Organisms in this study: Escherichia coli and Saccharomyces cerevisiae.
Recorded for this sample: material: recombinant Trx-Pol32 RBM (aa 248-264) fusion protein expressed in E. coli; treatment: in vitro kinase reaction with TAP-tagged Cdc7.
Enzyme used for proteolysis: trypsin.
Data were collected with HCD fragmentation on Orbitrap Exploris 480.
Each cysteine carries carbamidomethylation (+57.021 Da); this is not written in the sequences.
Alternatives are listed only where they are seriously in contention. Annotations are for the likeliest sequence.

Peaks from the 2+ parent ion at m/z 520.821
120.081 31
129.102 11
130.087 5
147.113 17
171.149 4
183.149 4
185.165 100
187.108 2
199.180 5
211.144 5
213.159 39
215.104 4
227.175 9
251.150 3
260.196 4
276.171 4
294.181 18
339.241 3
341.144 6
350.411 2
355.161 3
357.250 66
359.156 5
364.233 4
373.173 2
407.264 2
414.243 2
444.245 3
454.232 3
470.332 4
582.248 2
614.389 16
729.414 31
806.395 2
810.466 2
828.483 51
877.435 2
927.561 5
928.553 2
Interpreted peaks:
185.17 → a2
357.25 → y3
828.48 → y8
213.16 → b2
729.41 → y7
147.11 → y1
614.39 → y6
129.10 → y1-H2O
211.14 → int. IP
359.16 → int. VDGS
130.09 → y1-NH3
183.15 → int. IP-CO
260.20 → y2
470.33 → y4
215.10 → int. VD
339.24 → y3-H2O
187.11 → int. VD-CO
373.17 → int. DGSI
810.47 → y8-H2O
Peptide call: LVVDGSIPLK (0.99)
Calculated mass: 1039.6277 Da; Cleavages seen: 7 of 9; From protein: Hydrogenase-2 small chain (hybO, P69743); Position in protein: 115-124; Peptide ends: one end was not made by the enzyme